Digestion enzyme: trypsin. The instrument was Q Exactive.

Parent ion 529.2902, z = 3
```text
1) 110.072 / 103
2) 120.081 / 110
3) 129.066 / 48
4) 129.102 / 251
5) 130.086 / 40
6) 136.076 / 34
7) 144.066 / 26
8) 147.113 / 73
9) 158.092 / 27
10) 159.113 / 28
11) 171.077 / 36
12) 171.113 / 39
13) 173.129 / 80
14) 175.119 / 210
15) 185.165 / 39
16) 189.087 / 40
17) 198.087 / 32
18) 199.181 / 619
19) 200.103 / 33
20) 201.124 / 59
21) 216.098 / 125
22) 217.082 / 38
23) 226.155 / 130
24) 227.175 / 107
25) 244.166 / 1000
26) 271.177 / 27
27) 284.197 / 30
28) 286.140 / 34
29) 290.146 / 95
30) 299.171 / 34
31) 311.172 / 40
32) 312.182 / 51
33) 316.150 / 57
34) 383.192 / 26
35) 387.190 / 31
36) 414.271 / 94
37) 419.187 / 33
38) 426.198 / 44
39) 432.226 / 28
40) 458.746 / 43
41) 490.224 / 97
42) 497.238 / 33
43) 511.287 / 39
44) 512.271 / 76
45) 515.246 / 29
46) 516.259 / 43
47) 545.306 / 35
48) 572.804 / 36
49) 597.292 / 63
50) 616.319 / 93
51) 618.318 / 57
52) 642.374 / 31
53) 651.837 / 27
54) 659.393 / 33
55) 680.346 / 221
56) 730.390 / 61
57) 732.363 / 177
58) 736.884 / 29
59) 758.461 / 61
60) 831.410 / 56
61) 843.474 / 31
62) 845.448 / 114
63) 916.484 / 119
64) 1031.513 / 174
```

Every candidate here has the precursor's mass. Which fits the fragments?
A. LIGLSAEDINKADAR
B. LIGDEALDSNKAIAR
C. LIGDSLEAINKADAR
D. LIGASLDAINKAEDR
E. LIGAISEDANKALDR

D; LIGASLDAINKAEDR. A count of matched b and y ions gives 9 for A, 6 for B, 7 for C, 18 for D and 10 for E.

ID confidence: 0.99
Annotated peaks: 129.066 int GA | 158.092 y1-NH3 | 171.113 int IG | 173.129 int SL-CO | 175.119 y1 | 198.087 int GAS-H2O | 199.181 a2 | 201.124 int SL | 216.098 int GAS | 227.175 b2 | 284.197 b3 | 290.146 y2 | 299.171 int AIN | 316.150 int SLD | 387.190 int ASLD | 419.187 y3 | 458.746 y8^2 | 490.224 y4 | 516.259 y9^2 | 572.804 y10^2 | 616.319 y11^2 | 618.318 y5 | 651.837 y12^2 | 680.346 y13^2 | 732.363 y6 | 736.884 y14^2 | 845.448 y7 | 916.484 y8 | 1031.513 y9